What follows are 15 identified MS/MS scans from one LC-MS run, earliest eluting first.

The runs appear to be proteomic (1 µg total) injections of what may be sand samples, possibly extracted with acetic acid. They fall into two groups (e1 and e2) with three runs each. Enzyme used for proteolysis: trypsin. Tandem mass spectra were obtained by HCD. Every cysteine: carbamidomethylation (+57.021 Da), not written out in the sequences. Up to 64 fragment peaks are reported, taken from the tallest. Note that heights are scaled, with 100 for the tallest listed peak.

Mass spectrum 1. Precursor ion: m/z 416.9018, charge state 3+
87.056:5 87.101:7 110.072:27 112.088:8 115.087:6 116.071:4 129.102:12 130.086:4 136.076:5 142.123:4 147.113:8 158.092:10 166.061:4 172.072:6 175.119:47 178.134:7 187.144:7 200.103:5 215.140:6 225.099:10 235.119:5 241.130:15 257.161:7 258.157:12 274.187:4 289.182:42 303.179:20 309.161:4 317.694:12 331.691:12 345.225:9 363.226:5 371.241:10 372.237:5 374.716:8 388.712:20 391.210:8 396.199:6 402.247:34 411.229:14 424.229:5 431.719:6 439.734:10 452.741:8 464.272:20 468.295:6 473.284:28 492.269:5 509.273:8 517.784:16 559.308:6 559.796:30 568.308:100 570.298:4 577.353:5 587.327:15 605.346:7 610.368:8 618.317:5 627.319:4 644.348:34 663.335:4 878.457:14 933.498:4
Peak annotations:
ion	m/z
y1	175.119
y2	274.187
y3	345.225
y4	402.247
y5	473.284
y6	587.327
y7	644.348
y8 2+	391.210
y9	878.457
y9 2+	439.734
y10 2+	517.784
y11 2+	568.308
b2	215.140
b3	371.241
b4	468.295
b5	605.346
b5 2+	303.179
b6 2+	331.691
b7 2+	388.712
b8 2+	424.229
b9 2+	452.741
y1-NH3	158.092
y2-NH3	257.161
y6-NH3	570.298
y7-NH3	627.319
y10-NH3 2+	509.273
y11-H2O 2+	559.308
y11-NH3 2+	559.796
a2	187.144
a5	577.353
p-NH3 3+	411.229
GN internal	172.072
AGA internal	200.103
PH internal	235.119
TR internal	258.157
TRPH internal	492.269
immonium N	87.056
immonium H	110.072
immonium R-NH3	112.088
Call: ITRPHGNAGAVR - 99%
Calculated mass: 1247.6847 Da

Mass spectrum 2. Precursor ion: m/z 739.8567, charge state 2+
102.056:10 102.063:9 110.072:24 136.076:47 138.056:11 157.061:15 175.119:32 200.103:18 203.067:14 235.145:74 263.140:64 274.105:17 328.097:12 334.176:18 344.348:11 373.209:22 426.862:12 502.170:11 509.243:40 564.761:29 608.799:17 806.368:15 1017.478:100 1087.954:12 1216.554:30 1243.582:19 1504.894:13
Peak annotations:
ion	m/z
y1	175.119
y8	1017.478
y8 2+	509.243
y10 2+	608.799
b2	263.140
b3	334.176
y9-NH3 2+	564.761
a2	235.145
AQ internal	200.103
immonium H	110.072
immonium Y	136.076
Call: YVAQPNHNWGHR - 90%
Calculated mass: 1477.6963 Da

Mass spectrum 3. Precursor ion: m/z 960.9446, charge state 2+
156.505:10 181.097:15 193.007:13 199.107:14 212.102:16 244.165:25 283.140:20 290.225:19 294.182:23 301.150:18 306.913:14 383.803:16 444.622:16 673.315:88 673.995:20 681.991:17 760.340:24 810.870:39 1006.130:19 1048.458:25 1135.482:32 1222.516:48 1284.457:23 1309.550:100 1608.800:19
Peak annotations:
ion	m/z
y6	673.315
y7	760.340
y10	1048.458
y11	1135.482
y12	1222.516
y13	1309.550
y16 2+	810.870
b3	301.150
b3-H2O	283.140
PT-H2O internal	181.097
PT internal	199.107
NP internal	212.102
Call: VSNPTLSSSNSSSPANDEK - 90%
Calculated mass: 1919.8708 Da

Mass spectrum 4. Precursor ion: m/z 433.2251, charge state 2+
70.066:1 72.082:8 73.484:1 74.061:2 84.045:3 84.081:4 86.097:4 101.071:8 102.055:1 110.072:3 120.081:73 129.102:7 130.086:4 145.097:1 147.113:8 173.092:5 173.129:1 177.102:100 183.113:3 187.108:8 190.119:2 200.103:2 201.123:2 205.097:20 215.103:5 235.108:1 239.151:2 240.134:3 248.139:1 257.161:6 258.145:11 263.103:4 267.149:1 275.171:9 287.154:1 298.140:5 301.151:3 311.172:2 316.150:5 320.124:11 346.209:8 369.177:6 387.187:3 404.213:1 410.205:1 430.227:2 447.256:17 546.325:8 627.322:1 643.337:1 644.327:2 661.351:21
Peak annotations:
ion	m/z
y1	147.113
y2	275.171
y3	346.209
y4	447.256
y5	546.325
y6	661.351
b2	205.097
b3	320.124
y1-H2O	129.102
y1-NH3	130.086
y2-H2O	257.161
y2-NH3	258.145
y4-NH3	430.227
y6-H2O	643.337
y6-NH3	644.327
a2	177.102
TA-CO internal	145.097
TA internal	173.092
VT-CO internal	173.129
VT-H2O internal	183.113
DV-CO internal	187.108
AQ internal	200.103
VT internal	201.123
DV internal	215.103
FD-CO internal	235.108
FD internal	263.103
DVT-H2O internal	298.140
TAQ internal	301.151
DVT internal	316.150
DVTA internal	387.187
immonium V	72.082
immonium T	74.061
immonium Q-NH3	84.045
immonium K-NH3	84.081
immonium Q	101.071
immonium F	120.081
Call: GFDVTAQK - 99%
Calculated mass: 864.4341 Da

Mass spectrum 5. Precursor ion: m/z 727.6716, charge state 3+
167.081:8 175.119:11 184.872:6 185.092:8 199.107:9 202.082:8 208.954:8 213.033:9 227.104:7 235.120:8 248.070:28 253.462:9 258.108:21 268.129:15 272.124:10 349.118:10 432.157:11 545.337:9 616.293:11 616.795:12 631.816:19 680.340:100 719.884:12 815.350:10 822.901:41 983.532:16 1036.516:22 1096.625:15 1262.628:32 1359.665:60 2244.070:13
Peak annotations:
ion	m/z
y4	545.337
y9	1036.516
y11	1262.628
y11 2+	631.816
y12	1359.665
y12 2+	680.340
y15 2+	822.901
b2	248.070
b3	349.118
b4-H2O	432.157
SP-H2O internal	167.081
SP internal	185.092
TP internal	199.107
PE internal	227.104
SPS internal	272.124
Call: SCTTSPSTPPESTTSDELRK - 90%
Calculated mass: 2179.9903 Da

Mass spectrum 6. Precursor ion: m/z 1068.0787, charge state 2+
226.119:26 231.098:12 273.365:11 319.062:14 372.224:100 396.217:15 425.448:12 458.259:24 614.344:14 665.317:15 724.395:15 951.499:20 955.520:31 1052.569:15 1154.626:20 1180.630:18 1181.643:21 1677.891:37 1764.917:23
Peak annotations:
ion	m/z
y3	372.224
y9	955.520
y11	1154.626
y16	1677.891
b4	458.259
b10	1052.569
b11	1180.630
QP internal	226.119
TE internal	231.098
b11 isotope	1181.643
Call: KTEVPVQAQAQPAQSTVPQK - 90%
Calculated mass: 2134.1382 Da

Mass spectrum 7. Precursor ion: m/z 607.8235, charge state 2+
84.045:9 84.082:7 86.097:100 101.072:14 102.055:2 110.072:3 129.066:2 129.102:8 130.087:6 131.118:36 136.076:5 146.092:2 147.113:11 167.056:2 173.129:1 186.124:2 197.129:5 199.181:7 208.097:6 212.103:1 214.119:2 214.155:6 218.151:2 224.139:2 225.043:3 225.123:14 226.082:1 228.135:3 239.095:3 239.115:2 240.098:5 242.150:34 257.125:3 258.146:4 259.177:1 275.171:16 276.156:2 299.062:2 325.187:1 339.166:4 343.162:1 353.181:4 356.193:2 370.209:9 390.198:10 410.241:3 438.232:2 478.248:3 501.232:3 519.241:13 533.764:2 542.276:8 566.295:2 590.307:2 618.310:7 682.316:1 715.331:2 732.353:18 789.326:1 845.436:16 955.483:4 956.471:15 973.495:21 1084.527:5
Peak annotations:
ion	m/z
y1	147.113
y2	218.151
y3	275.171
y4	390.198
y5	519.241
y6	618.310
y7	732.353
y8	845.436
y9	973.495
b2	242.150
b3	370.209
y1-H2O	129.102
y1-NH3	130.087
y3-NH3	258.146
y5-H2O	501.232
y7-NH3	715.331
y9-H2O	955.483
y9-NH3	956.471
y9-H2O 2+	478.248
y10-NH3	1084.527
y10-H2O 2+	542.276
b2-H2O	224.139
b2-NH3	225.123
b3-NH3	353.181
a2	214.155
GA internal	129.066
NV-CO internal	186.124
NV internal	214.119
LN internal	228.135
QQ internal	257.125
NVE internal	343.162
QLN internal	356.193
immonium E-H2O	84.045
immonium K-NH3	84.082
immonium L/I	86.097
immonium Q	101.072
immonium E	102.055
Call: LQQLNVEDGAK - 99%
Calculated mass: 1213.6303 Da

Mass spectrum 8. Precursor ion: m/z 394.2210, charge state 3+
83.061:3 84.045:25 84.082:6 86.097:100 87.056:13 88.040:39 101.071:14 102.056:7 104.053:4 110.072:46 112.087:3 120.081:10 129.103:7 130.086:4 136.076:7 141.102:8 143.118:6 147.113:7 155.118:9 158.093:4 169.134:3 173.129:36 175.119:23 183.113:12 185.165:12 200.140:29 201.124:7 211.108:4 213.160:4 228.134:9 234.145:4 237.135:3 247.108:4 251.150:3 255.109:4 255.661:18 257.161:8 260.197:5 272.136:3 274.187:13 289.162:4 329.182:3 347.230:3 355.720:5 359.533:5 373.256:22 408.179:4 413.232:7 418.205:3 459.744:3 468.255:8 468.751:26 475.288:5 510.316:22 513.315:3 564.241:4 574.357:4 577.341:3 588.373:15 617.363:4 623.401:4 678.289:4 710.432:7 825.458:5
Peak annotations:
ion	m/z
y1	175.119
y2	274.187
y3	373.256
y4	510.316
y4 2+	255.661
y5	623.401
y6	710.432
y6 2+	355.720
y7	825.458
y7 2+	413.232
b2	228.134
y1-NH3	158.093
y2-NH3	257.161
y8-H2O 2+	468.255
y8-NH3 2+	468.751
b2-NH3	211.108
a1	87.056
a2	200.140
SL-CO internal	173.129
SL-H2O internal	183.113
SL internal	201.124
HV internal	237.135
LH internal	251.150
immonium Q-NH3	84.045
immonium L/I	86.097
immonium D	88.040
immonium Q	101.071
immonium H	110.072
immonium R-NH3	112.087
Call: NLQDSLHVVR - 99%
Calculated mass: 1179.6360 Da

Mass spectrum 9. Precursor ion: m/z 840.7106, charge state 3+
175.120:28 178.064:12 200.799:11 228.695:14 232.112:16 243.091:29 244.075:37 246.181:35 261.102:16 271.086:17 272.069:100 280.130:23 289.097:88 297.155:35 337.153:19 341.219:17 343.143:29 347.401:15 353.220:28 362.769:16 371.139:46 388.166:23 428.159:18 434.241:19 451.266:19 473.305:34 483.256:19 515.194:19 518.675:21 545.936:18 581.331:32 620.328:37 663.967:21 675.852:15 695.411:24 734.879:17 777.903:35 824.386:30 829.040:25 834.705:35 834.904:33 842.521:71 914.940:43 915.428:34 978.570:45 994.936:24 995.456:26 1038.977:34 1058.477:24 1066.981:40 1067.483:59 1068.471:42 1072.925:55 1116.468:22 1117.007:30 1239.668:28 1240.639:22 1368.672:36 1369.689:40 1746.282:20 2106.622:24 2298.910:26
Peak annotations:
ion	m/z
y2	246.181
y4	473.305
y9	978.570
y11	1239.668
y11 2+	620.328
y12	1368.672
y14 2+	777.903
y16 2+	914.940
y17 2+	994.936
y19 2+	1066.981
b2	289.097
b3	388.166
y12-H2O 2+	675.852
y19-NH3 2+	1058.477
b2-H2O	271.086
b2-NH3	272.069
b3-NH3	371.139
b4-NH3	428.159
b5-NH3	515.194
b19-NH3 2+	1072.925
a2	261.102
p-H2O 3+	834.705
INL internal	341.219
PGTIN internal	483.256
y19 2+ isotope	1067.483
Call: QCVGSCCNSVETCHPGTINLVK - 90%
Calculated mass: 2519.1025 Da

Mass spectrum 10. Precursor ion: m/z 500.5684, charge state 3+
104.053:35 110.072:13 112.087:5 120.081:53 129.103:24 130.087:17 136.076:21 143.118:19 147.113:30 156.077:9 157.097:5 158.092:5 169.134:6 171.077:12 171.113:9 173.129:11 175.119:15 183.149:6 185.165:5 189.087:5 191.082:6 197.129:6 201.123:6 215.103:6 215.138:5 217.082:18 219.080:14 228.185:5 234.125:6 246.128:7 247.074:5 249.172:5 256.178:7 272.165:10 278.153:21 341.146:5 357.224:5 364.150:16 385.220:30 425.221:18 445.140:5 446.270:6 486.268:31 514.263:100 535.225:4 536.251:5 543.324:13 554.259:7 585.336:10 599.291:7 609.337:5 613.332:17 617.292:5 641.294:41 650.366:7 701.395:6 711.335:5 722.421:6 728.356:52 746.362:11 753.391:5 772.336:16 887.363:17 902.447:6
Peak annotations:
ion	m/z
y1	147.113
y2	278.153
y3	425.221
y4	554.259
y5	641.294
y6	772.336
y7	887.363
b2	256.178
b3	385.220
b4	514.263
b5	613.332
b6	728.356
y1-H2O	129.103
y1-NH3	130.087
y4-H2O	536.251
b2-NH3 2+	120.081
b6-NH3	711.335
a2	228.185
a3	357.224
a4	486.268
a5	585.336
SE-CO internal	189.087
VD internal	215.103
SE internal	217.082
MS internal	219.080
DM internal	247.074
SEF internal	364.150
immonium M	104.053
immonium R-NH3	112.087
Call: RVEEVDMSEFMK - 99%
Calculated mass: 1498.6796 Da

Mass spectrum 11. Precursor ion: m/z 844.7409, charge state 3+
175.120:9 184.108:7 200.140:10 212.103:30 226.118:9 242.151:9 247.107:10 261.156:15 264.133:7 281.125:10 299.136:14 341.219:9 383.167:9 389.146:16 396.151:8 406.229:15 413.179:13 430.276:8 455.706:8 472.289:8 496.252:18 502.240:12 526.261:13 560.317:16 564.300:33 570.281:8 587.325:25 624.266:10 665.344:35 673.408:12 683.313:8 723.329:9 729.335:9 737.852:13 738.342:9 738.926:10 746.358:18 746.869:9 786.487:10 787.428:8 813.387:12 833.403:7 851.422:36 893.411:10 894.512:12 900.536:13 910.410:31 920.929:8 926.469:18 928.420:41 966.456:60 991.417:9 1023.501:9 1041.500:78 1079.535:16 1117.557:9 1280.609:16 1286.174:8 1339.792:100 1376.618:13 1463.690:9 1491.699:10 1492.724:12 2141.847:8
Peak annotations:
ion	m/z
y4	406.229
y6	564.300
y7	665.344
y8	851.422
y9	966.456
y10	1079.535
y12	1280.609
y14	1491.699
y14 2+	746.358
b6	683.313
b9	928.420
b10	1041.500
y8-H2O	833.403
y14-NH3 2+	737.852
b9-H2O	910.410
b9-H2O 2+	455.706
b10-H2O	1023.501
PN-CO internal	184.108
PN internal	212.103
PNS-H2O internal	281.125
PNS internal	299.136
HSSA internal	383.167
PNSN internal	413.179
PNSNI internal	526.261
Call: DPFSVHSSAIPNSNIDWTGTGTTK - 90%
Calculated mass: 2531.1928 Da

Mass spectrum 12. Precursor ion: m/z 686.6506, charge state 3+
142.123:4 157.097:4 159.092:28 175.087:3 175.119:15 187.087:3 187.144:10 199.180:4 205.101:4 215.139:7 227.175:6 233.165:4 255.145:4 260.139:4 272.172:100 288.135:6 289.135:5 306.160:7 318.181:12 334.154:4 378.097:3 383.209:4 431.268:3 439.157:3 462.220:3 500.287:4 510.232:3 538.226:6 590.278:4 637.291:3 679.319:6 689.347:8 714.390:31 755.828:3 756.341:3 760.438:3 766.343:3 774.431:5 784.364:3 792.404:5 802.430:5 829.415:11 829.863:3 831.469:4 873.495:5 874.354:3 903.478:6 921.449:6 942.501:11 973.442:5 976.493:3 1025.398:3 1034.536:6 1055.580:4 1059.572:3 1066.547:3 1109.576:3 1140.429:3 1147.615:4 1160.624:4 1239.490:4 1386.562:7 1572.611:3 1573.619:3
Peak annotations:
ion	m/z
y1	175.119
y2	272.172
y8	973.442
y13 2+	755.828
b2	215.139
y2-NH3	255.145
b3-H2O	383.209
a2	187.144
DEGH internal	439.157
immonium W	159.092
Call: LTWFVDEGHVEGWDDPR - 90%
Calculated mass: 2056.9279 Da
Another precursor seems to contribute: GLFIIDPSQNLR [z=2] - b3 318.181, b4 431.268, y6 714.390, y7 829.415, y8 942.501, y9 1055.580

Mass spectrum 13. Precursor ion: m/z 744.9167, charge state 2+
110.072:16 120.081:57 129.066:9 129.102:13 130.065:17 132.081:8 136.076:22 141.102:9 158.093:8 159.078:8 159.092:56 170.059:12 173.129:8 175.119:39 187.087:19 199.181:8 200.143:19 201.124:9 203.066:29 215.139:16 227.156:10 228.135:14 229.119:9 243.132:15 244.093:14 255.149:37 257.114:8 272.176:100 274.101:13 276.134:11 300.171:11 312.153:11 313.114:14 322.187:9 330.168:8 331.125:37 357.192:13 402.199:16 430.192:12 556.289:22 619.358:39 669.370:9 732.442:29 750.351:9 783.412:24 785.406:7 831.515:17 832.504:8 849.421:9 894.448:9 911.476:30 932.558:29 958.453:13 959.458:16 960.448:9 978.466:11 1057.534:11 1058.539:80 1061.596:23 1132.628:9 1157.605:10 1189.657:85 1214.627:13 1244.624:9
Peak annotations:
ion	m/z
y1	175.119
y2	322.187
y5	619.358
y6	732.442
y7	831.515
y8	932.558
y9	1061.596
y10	1132.628
y11	1189.657
b2	300.171
b3	357.192
y1-NH3	158.093
a2	272.176
GA internal	129.066
TV-CO internal	173.129
TV internal	201.124
ETV-H2O internal	312.153
ETV internal	330.168
immonium F	120.081
immonium W	159.092
Call: WIGAETVLPISFR - 99%
Calculated mass: 1487.8136 Da
Another precursor seems to contribute: SDAGVFQNLSFFR [z=2] - b2 203.066, b3 274.101, b4 331.125, b5 430.192, y4 556.289, y5 669.370, y6 783.412, y7 911.476, y8 1058.539, y9 1157.605, y10 1214.627

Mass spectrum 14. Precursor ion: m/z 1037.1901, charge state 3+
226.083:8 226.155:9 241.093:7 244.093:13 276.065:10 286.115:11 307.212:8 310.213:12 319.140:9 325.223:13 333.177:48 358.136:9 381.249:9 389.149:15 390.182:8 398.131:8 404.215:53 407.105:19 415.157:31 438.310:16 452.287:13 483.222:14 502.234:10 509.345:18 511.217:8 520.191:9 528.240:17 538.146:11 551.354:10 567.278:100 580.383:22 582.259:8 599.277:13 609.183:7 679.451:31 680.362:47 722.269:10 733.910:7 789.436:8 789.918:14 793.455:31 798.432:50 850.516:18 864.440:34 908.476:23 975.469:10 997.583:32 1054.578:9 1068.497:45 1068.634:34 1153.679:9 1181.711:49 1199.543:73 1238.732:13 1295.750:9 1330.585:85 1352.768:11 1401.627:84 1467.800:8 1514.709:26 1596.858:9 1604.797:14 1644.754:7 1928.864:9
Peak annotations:
ion	m/z
y3	333.177
y4	404.215
y5	567.278
y6	680.362
y8	908.476
y9	1068.497
y10	1199.543
y11	1330.585
y12	1401.627
y13	1514.709
y18	1928.864
b2	226.155
b3	325.223
b4	438.310
b5	509.345
b6	580.383
b7	679.451
b9	850.516
b10	997.583
b12	1181.711
b13	1238.732
b14	1295.750
b15	1352.768
b16 2+	733.910
b17 2+	798.432
b3-H2O	307.212
b17-NH3 2+	789.918
NE-H2O internal	226.083
NE internal	244.093
CD internal	276.065
GGGN internal	286.115
PVI internal	310.213
NGF internal	319.140
GGNE internal	358.136
PVIA internal	381.249
CDI internal	389.149
MCD internal	407.105
PVIAA internal	452.287
CDII internal	502.234
MCDI internal	520.191
MMCD internal	538.146
PVIAAV internal	551.354
Call: KPVIAAVNGFALGGGNELAMMCDIIYAGEK - 99%
Calculated mass: 3108.5446 Da

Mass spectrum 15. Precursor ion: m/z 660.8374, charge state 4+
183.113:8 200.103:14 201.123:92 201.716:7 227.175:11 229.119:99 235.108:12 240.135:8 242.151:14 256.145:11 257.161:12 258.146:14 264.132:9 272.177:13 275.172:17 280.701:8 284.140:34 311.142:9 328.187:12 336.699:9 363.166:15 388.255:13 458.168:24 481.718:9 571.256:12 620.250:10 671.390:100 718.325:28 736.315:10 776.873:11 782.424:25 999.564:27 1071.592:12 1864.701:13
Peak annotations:
ion	m/z
y2	275.172
y3	388.255
y5	671.390
y8	999.564
b2	229.119
b3	328.187
y2-H2O	257.161
y2-NH3	258.146
y6-NH3	782.424
a2	201.123
AQ internal	200.103
YA internal	235.108
IQ internal	242.151
PW-CO internal	256.145
PW internal	284.140
YAQ internal	363.166
PDMN internal	458.168
PDMNL internal	571.256
PDMNLF internal	718.325
Call: DLVPDMNLFYAQYASIQPWIQK - 90%
Calculated mass: 2639.3094 Da